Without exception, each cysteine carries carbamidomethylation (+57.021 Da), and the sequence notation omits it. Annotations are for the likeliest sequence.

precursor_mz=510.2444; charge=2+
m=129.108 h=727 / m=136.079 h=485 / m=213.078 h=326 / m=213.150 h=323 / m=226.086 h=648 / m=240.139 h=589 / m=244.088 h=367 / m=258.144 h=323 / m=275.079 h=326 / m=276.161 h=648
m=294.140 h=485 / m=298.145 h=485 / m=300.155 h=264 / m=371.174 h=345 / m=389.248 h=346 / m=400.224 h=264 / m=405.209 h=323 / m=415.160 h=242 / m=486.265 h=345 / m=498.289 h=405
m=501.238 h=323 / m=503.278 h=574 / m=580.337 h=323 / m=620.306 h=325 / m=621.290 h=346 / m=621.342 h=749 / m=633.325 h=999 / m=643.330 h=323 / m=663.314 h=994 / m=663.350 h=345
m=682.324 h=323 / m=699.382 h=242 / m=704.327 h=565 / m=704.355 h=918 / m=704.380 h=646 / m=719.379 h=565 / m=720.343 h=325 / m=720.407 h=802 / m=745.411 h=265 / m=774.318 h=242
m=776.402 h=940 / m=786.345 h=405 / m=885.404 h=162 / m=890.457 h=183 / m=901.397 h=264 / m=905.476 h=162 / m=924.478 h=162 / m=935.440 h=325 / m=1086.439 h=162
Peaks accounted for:
| m/z | ion |
|---|---|
| 276.16 | y(2) |
| 503.28 | y(4) |
| 663.31 | y(5) |
| 776.40 | y(6) |
| 890.46 | y(7) |
| 244.09 | b(2) |
| 258.14 | y(2)-H2O |
| 486.27 | y(4)-NH3 |
| 226.09 | b(2)-H2O |
| 501.24 | parent-H2O++ |
Best hit: ENLCNLEK, 0.99
Elemental formula: C41H70N12O16S | Mass error: -1.1 ppm | Share of listed intensity explained: 25% | Cleavages seen: 5 of 7 | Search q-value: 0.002 | Protein: Pleckstrin homology-like domain family B member 2 (PHLDB2, Q86SQ0) | Precursor neutral mass: 1018.474 Da | Order not shown by the fragments: N5-L6, E7-K8

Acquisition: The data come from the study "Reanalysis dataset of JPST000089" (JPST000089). Material from Homo sapiens was analysed. The sample: strain: TIG-120; material: dermal fibroblast cells. Digestion enzyme: trypsin. MS/MS acquired on TripleTOF 5600.